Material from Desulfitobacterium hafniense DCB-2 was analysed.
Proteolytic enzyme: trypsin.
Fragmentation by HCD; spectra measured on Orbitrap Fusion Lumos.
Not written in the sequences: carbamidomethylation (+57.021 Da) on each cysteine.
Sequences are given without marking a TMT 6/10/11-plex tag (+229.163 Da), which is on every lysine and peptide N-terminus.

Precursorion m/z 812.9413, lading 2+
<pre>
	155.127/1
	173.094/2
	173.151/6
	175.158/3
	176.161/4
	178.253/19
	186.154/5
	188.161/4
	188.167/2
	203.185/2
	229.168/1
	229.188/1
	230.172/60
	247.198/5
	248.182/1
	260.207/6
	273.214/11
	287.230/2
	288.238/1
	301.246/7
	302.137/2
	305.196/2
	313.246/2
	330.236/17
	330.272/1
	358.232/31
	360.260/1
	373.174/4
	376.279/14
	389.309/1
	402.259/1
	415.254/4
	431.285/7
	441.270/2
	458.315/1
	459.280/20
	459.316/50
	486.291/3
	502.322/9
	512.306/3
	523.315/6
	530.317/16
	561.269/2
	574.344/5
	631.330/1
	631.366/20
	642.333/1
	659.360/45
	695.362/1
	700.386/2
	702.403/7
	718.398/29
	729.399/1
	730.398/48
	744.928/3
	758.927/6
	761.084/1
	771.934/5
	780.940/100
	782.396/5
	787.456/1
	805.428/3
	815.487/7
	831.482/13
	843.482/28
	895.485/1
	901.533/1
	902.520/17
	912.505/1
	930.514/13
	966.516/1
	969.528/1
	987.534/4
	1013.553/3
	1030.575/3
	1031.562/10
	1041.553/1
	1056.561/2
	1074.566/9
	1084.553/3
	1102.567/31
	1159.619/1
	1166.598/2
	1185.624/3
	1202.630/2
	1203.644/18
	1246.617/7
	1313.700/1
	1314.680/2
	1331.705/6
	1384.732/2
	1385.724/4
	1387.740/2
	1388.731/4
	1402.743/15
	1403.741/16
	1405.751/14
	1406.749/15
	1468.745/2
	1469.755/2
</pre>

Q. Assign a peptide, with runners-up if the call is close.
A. QTAEAISGDM[Oxidation]K
ID confidence: very high, 99%

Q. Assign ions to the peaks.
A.
y1	376.279
y2	523.315
y4	695.362
y5	782.396
y6	895.485
y7	966.516
y9	1166.598
b1	358.232
b2	459.280
b3	530.317
b4	659.360
b5	730.398
b6	843.482
b7	930.514
b8	987.534
b9	1102.567
y2-CH4SO	459.316
y3-CH4SO	574.344
y5-CH4SO	718.398
y6-CH4SO	831.482
y8-CH4SO	1031.562
y10-CH4SO	1203.644
b2-H2O	441.270
b3-H2O	512.306
b4-NH3	642.333
b7-H2O	912.505
b8-H2O	969.528
b9-H2O	1084.553
a1	330.236
a2	431.285
a3	502.322
a4	631.366
a5	702.403
a6	815.487
a7	902.520
a9	1074.566
precursor-CH4SO++	780.940
internal TAE	302.137
internal TAEA	373.174
cleaved tag	230.172